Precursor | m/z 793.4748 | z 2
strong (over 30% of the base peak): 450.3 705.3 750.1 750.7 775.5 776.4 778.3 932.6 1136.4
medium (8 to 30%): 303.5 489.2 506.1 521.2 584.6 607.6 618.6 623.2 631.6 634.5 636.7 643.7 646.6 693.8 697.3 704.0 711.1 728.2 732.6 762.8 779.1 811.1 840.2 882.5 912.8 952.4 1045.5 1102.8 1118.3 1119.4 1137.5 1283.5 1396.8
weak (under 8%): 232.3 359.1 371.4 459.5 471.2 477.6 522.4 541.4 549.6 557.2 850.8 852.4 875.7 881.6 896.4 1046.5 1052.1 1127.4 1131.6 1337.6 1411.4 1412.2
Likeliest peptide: SLIAVGLGVAALAFAGR, probability 99%
PTMs: none
Precursor error: -0.1 ppm
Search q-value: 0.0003
Source protein: DnaJ homolog subfamily C member 15 (DNAJC15, Q9Y5T4)
Precursor neutral mass: 1584.935 Da
Matched peaks: 232.3 [y2] | 450.3 [y4] | 521.2 [y5] | 522.4 [y5 iso1] | 541.4 [b6] | 634.5 [y6] | 693.8 [y15 2+] | 705.3 [y7] | 750.1 [y16 2+] | 776.4 [y8] | 881.6 [b10] | 932.6 [y10] | 952.4 [b11] | 1045.5 [y11] | 1046.5 [y11 iso1] | 1102.8 [y12] | 1136.4 [b13] | 1137.5 [b13 iso1] | 1283.5 [b14]

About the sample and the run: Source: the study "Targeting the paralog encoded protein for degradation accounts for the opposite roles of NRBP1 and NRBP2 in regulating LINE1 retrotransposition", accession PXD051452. Sample from Homo sapiens. Experimental condition: strain: MCF-7; material: cells; extract: immunoprecipitate, in-gel trypsin digest. The digestion used trypsin. Fragment masses are of low resolution, good to about 0.5 m/z.